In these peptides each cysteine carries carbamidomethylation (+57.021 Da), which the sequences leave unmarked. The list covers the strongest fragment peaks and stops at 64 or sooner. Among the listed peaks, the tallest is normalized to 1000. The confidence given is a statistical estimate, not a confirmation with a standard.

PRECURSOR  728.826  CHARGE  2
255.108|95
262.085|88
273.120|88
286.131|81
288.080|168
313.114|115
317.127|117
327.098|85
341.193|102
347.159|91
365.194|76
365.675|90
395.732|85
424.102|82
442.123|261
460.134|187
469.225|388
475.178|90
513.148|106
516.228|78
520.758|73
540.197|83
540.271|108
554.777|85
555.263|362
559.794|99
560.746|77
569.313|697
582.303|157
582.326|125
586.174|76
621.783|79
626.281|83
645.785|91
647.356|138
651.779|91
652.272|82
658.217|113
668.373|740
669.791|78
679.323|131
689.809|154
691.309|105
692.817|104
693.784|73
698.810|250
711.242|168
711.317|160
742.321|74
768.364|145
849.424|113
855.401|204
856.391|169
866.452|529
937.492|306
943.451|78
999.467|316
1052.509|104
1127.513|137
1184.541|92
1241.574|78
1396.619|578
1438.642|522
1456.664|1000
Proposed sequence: TNGGQGSSADIYMR [secure]
Cleavages seen: 8 of 13; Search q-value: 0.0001; From protein: Heme transporter BhuA (BruAb1_1345, Q57CF7); Location: 86-99; Protein's organism: Brucella abortus; Measured neutral mass: 1455.637 Da
Fragment annotation:
y3: 469.23
y4: 582.30
y6: 768.36
y7: 855.40
y9: 999.47
y10: 1127.51
y11: 1184.54
y12: 1241.57
b3: 273.12
y5-H2O: 679.32
y10-H2O 2+: 555.26
y13-NH3 2+: 669.79
b3-H2O: 255.11
b4-NH3: 313.11
b9-H2O: 742.32

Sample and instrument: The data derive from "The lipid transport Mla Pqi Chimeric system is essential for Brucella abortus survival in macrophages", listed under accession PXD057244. The analysed material came from Brucella abortus. The sample: material: cell lysate; extract: Strep-tag affinity pull-down of MpcA (MagStrep XT beads). Protein digestion was performed with trypsin. Acquisition instrument: timsTOF Pro.